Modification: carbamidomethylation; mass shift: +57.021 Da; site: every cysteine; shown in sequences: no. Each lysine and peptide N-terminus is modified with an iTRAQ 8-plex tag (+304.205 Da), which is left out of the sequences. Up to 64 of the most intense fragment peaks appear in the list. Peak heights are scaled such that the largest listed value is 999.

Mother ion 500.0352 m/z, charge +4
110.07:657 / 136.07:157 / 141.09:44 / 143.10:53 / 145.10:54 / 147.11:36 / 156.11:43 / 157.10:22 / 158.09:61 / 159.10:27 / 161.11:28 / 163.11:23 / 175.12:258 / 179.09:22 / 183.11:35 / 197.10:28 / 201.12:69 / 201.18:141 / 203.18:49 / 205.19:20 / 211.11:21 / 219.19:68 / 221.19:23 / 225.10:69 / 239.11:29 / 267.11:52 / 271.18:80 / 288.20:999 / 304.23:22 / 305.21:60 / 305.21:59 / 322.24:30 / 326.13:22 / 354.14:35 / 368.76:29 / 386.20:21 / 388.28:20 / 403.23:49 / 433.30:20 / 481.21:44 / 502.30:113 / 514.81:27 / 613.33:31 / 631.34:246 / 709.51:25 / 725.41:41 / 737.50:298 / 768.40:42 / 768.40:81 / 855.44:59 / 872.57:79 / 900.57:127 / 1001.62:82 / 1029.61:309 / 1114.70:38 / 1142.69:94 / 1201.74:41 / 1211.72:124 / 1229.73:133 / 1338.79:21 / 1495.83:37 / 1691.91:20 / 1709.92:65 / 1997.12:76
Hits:
- KYELSHEVDLR (confidence 0.99)
Modified residues: only the fixed ones
Elemental formula: C75[13C]14H145N23[15N]2O26
Monoisotopic mass: 1996.1203 Da
Backbone bonds with an ion: 10 of 10
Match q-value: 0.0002
Protein: Lectin (Ahy_B09g098987, A0A444XSL0)
Protein positions: 212-222
Species: Arachis hypogaea
Measured neutral mass: 1996.112 Da
Order not fixed by the main ion series: none
Assigned peaks:
ion	m/z
imm H	110.07
imm Y	136.07
y1-NH3	158.09
y1	175.12
int(LS-H2O)	183.11
int(SH-CO)	197.10
int(LS)	201.12
int(SH)	225.10
int(HE-CO)	239.11
int(HE)	267.11
y2-NH3	271.18
y2	288.20
cleaved tag	305.21
int(SHE)	354.14
y3-NH3	386.20
y3	403.23
y4	502.30
y5-H2O	613.33
y5	631.34
a1	709.51
b1	737.50
y6	768.40
y7	855.44
a2	872.57
b2	900.57
a3	1001.62
b3	1029.61
a4	1114.70
b4	1142.69
a5	1201.74
b5-H2O	1211.72
b5	1229.73
b7	1495.83
b9-H2O	1691.91
b9	1709.92
p	1997.12

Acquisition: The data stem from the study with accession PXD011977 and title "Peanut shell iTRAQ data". Species of origin: Arachis hypogaea. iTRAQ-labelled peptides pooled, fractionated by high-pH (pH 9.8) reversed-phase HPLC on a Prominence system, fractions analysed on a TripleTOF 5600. The proteins were cleaved with trypsin. Instrument used: TripleTOF 5600.